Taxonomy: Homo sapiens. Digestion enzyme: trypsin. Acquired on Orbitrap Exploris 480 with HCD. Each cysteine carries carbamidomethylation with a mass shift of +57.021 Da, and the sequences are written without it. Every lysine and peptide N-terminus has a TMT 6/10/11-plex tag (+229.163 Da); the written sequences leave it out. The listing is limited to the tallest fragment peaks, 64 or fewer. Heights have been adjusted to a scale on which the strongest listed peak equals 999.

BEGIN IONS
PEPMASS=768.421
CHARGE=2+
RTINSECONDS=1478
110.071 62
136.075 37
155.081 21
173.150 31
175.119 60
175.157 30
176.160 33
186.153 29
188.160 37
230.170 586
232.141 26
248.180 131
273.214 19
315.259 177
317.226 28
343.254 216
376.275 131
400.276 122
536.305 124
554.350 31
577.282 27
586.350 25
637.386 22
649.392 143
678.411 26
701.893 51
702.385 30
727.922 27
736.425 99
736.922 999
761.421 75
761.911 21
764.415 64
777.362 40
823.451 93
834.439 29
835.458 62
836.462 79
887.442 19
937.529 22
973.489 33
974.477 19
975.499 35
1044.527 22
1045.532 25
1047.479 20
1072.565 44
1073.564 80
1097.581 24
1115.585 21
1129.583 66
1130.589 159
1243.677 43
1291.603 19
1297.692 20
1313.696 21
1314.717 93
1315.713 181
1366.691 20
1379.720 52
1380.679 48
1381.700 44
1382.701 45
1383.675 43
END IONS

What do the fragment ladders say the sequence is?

At charge 2+, a precursor m/z of 768.421 gives a neutral mass of 1534.827 Da.

y series, read from the C-terminus, beginning at water plus a proton (19.018):
y1 376.275: +357.257 = K(+229.16)
y2 536.305: +160.030 = C(+57.02)
y3 649.392: +113.087 = L/I
y4 764.415: +115.023 = D
y5 835.458: +71.043 = A
Interval from the last y ion to the full peptide (MH+): 700.38 = unidentified residues

We read the b series from the N-terminus, starting from a proton (1.007):
b1 343.254: +342.247 = L/I with the terminal +229.16
b2 400.276: +57.022 = G
b4 554.350: +154.074 = possibly G + P (order not shown)
b 887.442: +333.092 = unidentified residues
(MH+ - H2O) less the final b ion: 630.38 = unidentified residues

Across the two ladders, b 554.350 to the complement of y 835.458: 147.03 = M(+15.99)

Sequence with mass gaps: LG{154.074}M[Oxidation]ADLCK. Leu and Ile weigh the same, so both are written L.

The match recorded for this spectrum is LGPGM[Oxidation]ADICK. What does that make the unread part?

Gap 154.074 -> PG (154.074)
Peptide mass: 1534.825 Da (calculated).

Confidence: 99%
Ions assigned: 230.170: whole tag, 315.259: a1+, 343.254: b1+, 376.275: y1+, 400.276: b2+, 536.305: y2+, 554.350: b4+, 637.386: b5-CH4SO+, 649.392: y3+, 736.425: parent-CH4SO++, 764.415: y4+, 823.451: b7-CH4SO+, 835.458: y5+, 887.442: b7+, 1072.565: y8-CH4SO+, 1129.583: y9-CH4SO+